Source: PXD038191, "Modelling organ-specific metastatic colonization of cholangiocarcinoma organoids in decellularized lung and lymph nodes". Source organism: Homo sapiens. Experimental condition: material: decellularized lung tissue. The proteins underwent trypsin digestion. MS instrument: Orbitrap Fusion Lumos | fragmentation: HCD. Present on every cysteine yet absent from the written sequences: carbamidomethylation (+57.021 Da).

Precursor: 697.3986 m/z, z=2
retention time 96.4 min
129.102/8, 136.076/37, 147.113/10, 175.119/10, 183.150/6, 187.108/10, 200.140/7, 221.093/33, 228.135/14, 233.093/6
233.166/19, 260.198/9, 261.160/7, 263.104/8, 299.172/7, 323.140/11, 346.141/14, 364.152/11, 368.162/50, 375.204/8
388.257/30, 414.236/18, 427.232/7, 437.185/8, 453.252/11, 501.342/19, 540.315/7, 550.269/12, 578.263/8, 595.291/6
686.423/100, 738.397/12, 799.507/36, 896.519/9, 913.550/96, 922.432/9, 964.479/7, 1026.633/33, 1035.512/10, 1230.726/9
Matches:
* YGFINIGQIGALK (99%)
Theoretical neutral mass: 1392.7765 Da
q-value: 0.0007
Source protein: Proprotein convertase subtilisin/kexin type 5 (PCSK5, Q92824)
Protein's organism: Homo sapiens
Residues whose order the peaks leave open: G7-Q8, G10-A11
What each peak is: 129.102 = y1-H2O; 136.076 = immonium Y; 147.113 = y1; 200.140 = IN-CO internal; 221.093 = b2; 228.135 = IN internal; 233.166 = FI-CO internal; 260.198 = y2; 261.160 = FI internal; 299.172 = IGQ internal; 368.162 = b3; 375.204 = FIN internal; 388.257 = y4; 501.342 = y5; 578.263 = b5-NH3; 595.291 = b5; 686.423 = y7; 799.507 = y8; 896.519 = y9-NH3; 913.550 = y9; 1026.633 = y10; 1230.726 = y12